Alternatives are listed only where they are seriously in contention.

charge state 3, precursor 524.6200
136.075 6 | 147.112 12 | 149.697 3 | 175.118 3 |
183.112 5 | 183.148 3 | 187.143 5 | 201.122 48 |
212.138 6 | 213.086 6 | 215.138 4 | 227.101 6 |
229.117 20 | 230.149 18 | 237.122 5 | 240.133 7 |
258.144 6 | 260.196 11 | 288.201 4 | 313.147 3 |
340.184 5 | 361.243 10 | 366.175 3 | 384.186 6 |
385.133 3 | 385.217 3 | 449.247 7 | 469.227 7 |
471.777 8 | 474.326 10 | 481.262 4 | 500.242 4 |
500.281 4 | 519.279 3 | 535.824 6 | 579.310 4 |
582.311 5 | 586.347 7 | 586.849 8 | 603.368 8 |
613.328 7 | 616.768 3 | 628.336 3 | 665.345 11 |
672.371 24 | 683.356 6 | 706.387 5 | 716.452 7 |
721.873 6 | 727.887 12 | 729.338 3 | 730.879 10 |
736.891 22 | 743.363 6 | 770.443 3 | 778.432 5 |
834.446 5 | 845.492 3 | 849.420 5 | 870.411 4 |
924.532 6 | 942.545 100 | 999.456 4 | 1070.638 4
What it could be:
1) VEGDTKPELELTLK (prob. 0.99)
Calculated monoisotopic mass: 1570.8454 Da
Matched intensity: 71%
Cleavages seen: 12 of 13
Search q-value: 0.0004
Ions assigned: 942.55 = y8 | 201.12 = a2 | 672.37 = y12(2+) | 736.89 = y13(2+) | 229.12 = b2 | 230.15 = int TK | 727.89 = y13-H2O(2+) | 147.11 = y1 | 260.20 = y2 | 474.33 = y4 | 361.24 = y3 | 603.37 = y5 | 471.78 = y8(2+) | 586.85 = y10(2+)+i | 469.23 = int PELE | 716.45 = y6 | 586.35 = y10(2+) | 258.14 = a3 | 212.14 = int TK-H2O | 924.53 = y8-H2O | 683.36 = int PELELT | 535.82 = y9(2+) | 227.10 = int PE | 187.14 = int LT-CO | 582.31 = int PELEL | 340.18 = int PEL | 215.14 = int LT | 1070.64 = y9 | 845.49 = y7

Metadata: Enzyme: trypsin. The instrument in this experiment was Orbitrap Fusion Lumos; ions were fragmented by HCD.